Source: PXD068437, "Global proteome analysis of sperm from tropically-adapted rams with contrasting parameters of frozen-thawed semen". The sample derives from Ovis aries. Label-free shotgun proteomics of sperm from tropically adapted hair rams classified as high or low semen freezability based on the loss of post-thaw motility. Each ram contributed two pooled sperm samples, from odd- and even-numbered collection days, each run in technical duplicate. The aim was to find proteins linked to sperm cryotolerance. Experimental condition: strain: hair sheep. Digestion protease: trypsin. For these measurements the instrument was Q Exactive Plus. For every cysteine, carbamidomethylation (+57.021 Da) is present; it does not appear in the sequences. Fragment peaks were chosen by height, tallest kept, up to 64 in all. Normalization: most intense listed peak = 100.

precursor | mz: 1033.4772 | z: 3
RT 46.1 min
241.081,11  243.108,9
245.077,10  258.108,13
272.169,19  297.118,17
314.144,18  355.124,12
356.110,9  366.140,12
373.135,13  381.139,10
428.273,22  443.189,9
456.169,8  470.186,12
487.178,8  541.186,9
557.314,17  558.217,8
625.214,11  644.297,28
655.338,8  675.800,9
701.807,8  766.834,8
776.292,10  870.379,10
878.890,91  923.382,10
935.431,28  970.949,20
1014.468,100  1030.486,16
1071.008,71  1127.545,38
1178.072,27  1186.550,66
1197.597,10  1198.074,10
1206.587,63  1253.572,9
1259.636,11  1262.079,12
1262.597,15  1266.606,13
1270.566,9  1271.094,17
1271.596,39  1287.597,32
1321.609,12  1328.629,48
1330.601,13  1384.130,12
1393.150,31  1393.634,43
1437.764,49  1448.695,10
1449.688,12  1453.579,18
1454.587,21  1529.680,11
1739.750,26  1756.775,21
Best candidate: ANQEDEGTLISALPQEDQESEQEERPR
Confidence in the match: secure
Modifications: none
Theoretical neutral mass: 3097.4072 Da
Error: +0.8 ppm
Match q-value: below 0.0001
Measured neutral mass: 3097.410 Da
Residues whose order the peaks leave open: A1-Q3, P14-E16, Q18-E19, S20-E23, P26-R27
Fragment assignments:
| m/z | ion |
|---|---|
| 243.108 | internal NQ |
| 245.077 | internal ED |
| 258.108 | internal QE |
| 272.169 | y2 |
| 297.118 | b3-NH3 |
| 314.144 | b3 |
| 355.124 | internal QED-H2O |
| 373.135 | internal QED |
| 428.273 | y3 |
| 443.189 | b4 |
| 470.186 | internal PQED |
| 487.178 | internal NQED |
| 541.186 | b5-NH3 |
| 557.314 | y4 |
| 558.217 | b5 |
| 644.297 | y10++ |
| 701.807 | y11++ |
| 870.379 | y14-NH3++ |
| 878.890 | y14++ |
| 935.431 | y15++ |
| 970.949 | y16++ |
| 1014.468 | y17++ |
| 1030.486 | y8 |
| 1071.008 | y18++ |
| 1127.545 | y19++ |
| 1178.072 | y20++ |
| 1197.597 | y21-H2O++ |
| 1198.074 | y21-NH3++ |
| 1206.587 | y21++ |
| 1262.079 | y22-H2O++ |
| 1262.597 | y22-NH3++ |
| 1270.566 | y10-NH3 |
| 1271.094 | y22++ |
| 1271.596 | y22++ M+1 |
| 1287.597 | y10 |
| 1328.629 | y23++ |
| 1384.130 | y24-H2O++ |
| 1393.150 | y24++ |
| 1739.750 | y14-NH3 |
| 1756.775 | y14 |